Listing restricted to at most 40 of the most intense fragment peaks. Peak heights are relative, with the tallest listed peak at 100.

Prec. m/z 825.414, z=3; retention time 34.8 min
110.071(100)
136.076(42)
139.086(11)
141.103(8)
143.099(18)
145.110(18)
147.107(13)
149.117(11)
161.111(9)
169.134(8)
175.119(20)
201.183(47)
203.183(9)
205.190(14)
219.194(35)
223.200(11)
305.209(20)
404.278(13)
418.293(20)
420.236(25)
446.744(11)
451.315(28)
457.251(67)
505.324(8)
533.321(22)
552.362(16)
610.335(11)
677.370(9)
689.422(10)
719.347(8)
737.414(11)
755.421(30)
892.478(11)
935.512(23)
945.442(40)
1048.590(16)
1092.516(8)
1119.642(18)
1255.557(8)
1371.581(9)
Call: [iTRAQ8plex]-ISYSHLVDYFPEFDGPQR, almost certain, 99%
Share of listed intensity explained: 49%; Bond coverage: 10 of 17; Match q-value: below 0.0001; Observed mass: 2473.220 Da; Residues whose order the peaks leave open: Y3-S4, L6-D8, P11-E12, F13-D14, G15-Q17
Peak identities: 110.071: imm. H | 457.251: y4 | 136.076: imm. Y | 945.442: y8 | 755.421: b4 | 175.119: y1 | 418.293: b1 | 610.335: b8 2+ | 737.414: b4-H2O | 446.744: b5 2+ | 892.478: b5 | 1092.516: y9 | 505.324: b2 | 719.347: y6 | 1255.557: y10

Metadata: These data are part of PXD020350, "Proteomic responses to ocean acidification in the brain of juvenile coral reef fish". In terms of species, the sample is from Acanthochromis polyacanthus. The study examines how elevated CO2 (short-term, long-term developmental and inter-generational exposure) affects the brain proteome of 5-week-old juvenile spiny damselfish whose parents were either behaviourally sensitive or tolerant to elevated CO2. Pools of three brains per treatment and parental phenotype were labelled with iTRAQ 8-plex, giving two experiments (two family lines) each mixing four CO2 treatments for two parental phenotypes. Experimental condition: material: whole brain; time: juvenile, 5 weeks old; extract: protein, tryptic peptides, SCX fractionated; mixed channels: control and elevated CO2 (short-term, long-term, inter-generational) for sensitive and tolerant parental phenotypes. Protease: trypsin. For these measurements the instrument was Q Exactive HF.